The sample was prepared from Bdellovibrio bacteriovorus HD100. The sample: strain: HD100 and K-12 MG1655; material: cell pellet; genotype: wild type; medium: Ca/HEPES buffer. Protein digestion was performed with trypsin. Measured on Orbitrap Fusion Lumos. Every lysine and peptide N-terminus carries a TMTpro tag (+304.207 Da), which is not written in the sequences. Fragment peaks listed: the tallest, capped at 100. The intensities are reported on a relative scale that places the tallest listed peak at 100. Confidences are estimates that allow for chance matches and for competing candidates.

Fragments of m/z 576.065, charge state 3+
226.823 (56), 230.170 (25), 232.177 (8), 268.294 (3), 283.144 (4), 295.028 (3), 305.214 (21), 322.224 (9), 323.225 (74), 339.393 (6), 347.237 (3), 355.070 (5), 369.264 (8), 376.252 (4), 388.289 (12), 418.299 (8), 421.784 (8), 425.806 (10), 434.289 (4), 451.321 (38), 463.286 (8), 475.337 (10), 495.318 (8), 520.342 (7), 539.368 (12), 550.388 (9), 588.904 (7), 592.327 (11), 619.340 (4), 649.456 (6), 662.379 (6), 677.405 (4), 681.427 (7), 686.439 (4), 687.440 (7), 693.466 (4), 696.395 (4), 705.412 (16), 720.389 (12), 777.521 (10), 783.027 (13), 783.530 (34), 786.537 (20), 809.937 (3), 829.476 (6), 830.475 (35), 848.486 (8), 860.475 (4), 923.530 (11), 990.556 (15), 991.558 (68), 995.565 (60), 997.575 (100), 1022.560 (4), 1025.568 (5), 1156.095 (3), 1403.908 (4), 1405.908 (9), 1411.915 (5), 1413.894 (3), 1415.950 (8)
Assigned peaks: {"y_1 +K": 451.321, "y_2 +V": 550.388, "y_3 +V": 649.456, "y_4 +Q": 777.521, "b_1^2 +K": 369.264, "b_2^2 +L": 425.806, "b_3^2 +V": 475.337, "b_4^2 +Q": 539.368, "b_5^2 +V": 588.904, "y_1-NH3": 434.289, "cleaved tag": 305.214}
Proposed peptide: KLVQVVK
Assignment confidence: probable
Mods: only the fixed ones
Molecular formula: C62[13C]21H147N13[15N]6O18
Calculated monoisotopic mass: 1725.1698 Da
Matched intensity: 15%
Bonds covered: 6 of 6
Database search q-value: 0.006
Organism: Bdellovibrio bacteriovorus
Observed mass: 1725.173 Da